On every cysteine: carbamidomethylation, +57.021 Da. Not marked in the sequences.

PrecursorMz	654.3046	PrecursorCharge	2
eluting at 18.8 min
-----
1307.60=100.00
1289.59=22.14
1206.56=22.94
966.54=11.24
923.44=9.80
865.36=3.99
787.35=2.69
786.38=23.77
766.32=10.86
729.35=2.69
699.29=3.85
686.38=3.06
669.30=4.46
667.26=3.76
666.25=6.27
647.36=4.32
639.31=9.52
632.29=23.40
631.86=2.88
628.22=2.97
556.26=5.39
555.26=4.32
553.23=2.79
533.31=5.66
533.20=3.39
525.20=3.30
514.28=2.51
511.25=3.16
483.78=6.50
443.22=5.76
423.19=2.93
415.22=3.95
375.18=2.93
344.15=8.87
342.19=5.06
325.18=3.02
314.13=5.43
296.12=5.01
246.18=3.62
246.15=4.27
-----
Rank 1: TPDAHFYTEAR
Probability correct: 99%
Competing matches: nothing close
Calculated mass: 1306.5942 Da
Cleavages seen: 7 of 10
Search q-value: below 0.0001
Source protein: nitrate reductase (quinone) (narG, Q577B4)
Position in protein: 262-272
Assignments:
m/z 246.15: y2 +AR
m/z 639.31: y5 +YTE
m/z 786.38: y6 +F
m/z 923.44: y7 +H
m/z 555.26: y9++ +DA
m/z 1206.56: y10 +P
m/z 314.13: b3 +TPD
m/z 669.30: b6 +AHF
m/z 296.12: b3-H2O
m/z 1307.60: precursor

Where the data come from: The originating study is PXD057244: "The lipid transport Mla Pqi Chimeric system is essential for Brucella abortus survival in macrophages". The sample was sourced from Brucella abortus. Cells lysed with DDM buffer and sonicated; avidin blocking; MpcA-StrepTag affinity purification on MagStrep XT beads; FASP tryptic digestion; LC-MS/MS on a timsTOF Pro. Sample details: material: cell lysate; extract: Strep-tag affinity pull-down of MpcA (MagStrep XT beads). Protein digestion was performed with trypsin. Instrument for these spectra: timsTOF Pro.